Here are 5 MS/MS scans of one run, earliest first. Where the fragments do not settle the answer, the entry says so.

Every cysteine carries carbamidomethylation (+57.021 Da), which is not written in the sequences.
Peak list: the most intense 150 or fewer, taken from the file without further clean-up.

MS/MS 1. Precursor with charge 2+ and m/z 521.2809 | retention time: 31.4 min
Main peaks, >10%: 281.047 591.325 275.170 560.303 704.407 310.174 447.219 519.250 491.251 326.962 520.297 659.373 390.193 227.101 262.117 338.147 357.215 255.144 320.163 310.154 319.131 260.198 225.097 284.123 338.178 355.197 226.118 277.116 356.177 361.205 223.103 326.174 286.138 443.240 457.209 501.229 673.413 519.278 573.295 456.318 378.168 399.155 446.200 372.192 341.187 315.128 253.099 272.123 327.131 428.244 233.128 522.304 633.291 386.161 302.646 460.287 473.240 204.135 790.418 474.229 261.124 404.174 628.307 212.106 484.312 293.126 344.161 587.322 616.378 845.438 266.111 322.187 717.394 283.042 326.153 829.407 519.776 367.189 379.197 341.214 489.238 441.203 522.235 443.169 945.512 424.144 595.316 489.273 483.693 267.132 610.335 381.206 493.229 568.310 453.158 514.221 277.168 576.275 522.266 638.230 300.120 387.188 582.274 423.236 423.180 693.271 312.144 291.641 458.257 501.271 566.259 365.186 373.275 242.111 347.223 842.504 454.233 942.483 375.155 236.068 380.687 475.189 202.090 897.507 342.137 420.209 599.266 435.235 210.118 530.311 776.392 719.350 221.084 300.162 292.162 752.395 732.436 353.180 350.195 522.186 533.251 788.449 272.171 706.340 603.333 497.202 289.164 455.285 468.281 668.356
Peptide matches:
1. VGPEVLGN(deam)AGK [probable, 85%]
Peak identities:
mz,ion
204.135,y2
275.170,y3
365.186,b4-H2O
390.193,y4
443.240,y9++
447.219,y5
560.303,y6
659.373,y7
942.483,y10

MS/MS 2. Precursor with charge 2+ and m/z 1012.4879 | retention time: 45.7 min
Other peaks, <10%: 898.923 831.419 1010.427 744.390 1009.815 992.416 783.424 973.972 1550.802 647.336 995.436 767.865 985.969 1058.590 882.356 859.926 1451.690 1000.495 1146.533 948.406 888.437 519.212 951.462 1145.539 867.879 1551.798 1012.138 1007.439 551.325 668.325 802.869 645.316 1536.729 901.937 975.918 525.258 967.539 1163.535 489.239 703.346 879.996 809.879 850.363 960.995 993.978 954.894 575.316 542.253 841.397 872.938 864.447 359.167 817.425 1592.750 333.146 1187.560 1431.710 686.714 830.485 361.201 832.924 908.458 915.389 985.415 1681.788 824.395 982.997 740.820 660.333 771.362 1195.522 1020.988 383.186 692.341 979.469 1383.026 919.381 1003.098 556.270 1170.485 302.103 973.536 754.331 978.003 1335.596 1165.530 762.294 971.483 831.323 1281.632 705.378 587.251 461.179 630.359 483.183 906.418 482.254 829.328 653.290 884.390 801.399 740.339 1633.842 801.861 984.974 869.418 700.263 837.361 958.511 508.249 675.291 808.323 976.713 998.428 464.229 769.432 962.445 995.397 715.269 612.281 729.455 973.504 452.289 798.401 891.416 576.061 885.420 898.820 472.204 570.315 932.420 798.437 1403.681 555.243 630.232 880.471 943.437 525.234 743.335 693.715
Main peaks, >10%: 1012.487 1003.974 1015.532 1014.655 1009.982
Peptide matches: none found

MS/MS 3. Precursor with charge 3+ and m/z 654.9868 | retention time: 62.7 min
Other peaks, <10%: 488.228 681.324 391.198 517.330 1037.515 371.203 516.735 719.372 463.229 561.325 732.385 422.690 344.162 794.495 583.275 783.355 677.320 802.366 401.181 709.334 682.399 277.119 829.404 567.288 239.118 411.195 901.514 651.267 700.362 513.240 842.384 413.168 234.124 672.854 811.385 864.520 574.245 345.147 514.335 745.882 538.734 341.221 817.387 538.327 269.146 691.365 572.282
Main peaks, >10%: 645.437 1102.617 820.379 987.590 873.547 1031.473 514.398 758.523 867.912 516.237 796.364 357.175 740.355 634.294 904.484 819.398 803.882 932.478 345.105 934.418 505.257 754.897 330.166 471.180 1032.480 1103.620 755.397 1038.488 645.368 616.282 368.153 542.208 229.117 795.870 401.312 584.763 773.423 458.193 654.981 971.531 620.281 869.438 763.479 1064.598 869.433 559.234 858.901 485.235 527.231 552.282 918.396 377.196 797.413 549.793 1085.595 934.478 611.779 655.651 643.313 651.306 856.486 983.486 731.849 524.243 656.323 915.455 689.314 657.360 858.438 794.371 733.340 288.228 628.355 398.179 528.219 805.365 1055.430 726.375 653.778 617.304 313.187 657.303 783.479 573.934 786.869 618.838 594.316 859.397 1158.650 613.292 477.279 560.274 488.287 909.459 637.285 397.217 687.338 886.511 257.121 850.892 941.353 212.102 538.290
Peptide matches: no confident match

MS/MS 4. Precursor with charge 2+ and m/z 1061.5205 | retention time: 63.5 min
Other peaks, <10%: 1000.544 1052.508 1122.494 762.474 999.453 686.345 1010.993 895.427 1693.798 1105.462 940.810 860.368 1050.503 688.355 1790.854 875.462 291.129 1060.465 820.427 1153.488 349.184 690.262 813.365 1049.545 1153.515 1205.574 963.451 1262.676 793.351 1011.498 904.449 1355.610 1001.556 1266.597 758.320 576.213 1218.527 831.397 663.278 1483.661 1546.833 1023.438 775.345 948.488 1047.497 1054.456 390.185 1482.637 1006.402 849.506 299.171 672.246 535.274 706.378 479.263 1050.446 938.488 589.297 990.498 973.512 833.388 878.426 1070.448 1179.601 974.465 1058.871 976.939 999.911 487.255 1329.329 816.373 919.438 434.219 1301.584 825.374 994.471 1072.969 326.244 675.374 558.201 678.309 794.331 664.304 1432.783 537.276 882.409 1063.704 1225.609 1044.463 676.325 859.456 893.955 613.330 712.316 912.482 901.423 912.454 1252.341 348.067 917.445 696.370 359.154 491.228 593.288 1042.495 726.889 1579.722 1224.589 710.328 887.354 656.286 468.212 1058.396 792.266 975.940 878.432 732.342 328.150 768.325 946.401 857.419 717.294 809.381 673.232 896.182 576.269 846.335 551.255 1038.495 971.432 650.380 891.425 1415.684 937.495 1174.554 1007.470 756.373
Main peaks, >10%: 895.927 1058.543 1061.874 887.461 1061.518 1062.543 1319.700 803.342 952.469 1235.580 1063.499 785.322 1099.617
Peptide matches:
1. SEETENIGYVIPTTVVSHF [probable, 90%]
Peak identities:
mz,ion
558.201,b5-H2O
576.213,b5
672.246,b6-H2O
673.232,b6-NH3
690.262,b6
775.345,a7
785.322,b7-H2O
803.342,b7
860.368,b8
887.461,y8
1000.544,y9
1001.556,y9 isotope
1006.402,b9-NH3
1023.438,b9
1052.508,parent-H2O++
1061.518,parent++
1099.617,y10
1105.462,b10-NH3
1122.494,b10
1235.580,b11
1262.676,y11
1319.700,y12
1415.684,b13-H2O
1432.783,y13
1546.833,y14

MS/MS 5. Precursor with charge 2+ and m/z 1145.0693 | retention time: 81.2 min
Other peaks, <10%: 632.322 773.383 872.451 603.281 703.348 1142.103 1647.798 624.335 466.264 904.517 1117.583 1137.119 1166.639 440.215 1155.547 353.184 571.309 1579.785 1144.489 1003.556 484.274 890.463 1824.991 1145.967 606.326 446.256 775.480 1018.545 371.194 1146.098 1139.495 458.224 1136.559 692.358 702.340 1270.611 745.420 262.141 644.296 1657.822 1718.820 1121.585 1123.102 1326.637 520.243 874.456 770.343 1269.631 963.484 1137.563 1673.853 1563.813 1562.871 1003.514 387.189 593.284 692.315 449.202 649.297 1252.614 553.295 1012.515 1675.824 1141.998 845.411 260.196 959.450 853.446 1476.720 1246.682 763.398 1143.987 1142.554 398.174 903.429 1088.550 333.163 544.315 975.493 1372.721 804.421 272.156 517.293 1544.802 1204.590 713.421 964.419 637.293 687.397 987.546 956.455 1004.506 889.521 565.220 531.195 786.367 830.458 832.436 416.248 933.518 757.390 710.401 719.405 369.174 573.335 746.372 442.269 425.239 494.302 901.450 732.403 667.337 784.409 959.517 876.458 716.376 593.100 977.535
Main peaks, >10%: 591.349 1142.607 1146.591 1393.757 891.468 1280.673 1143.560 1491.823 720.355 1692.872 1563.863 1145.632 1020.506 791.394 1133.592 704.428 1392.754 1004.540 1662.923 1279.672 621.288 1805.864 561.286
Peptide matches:
1. (ac)-AVASISAGNDDLIGSMIADAIDK [probable, 85%]
Peak identities:
mz,ion
262.141,y2
353.184,b4-H2O
371.194,b4
446.256,y4
466.264,b5-H2O
484.274,b5
553.295,b6-H2O
561.286,y5
571.309,b6
624.335,b7-H2O
632.322,y6
745.420,y7
876.458,y8
903.429,y18++
963.484,y9
1020.506,y10
1088.550,y22++
1133.592,y11
1136.559,parent-NH3++
1246.682,y12
1252.614,b13-NH3
1269.631,b13
1326.637,b14
1476.720,y14
1647.798,y16
1657.822,b17
1718.820,y17
1805.864,y18

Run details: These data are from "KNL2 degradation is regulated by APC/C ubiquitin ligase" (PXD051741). Organism of origin: Arabidopsis thaliana. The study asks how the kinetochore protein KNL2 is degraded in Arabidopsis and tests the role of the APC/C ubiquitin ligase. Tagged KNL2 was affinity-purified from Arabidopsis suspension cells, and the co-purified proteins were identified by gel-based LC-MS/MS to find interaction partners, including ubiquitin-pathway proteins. The digest was prepared with trypsin. Which instrument? maXis.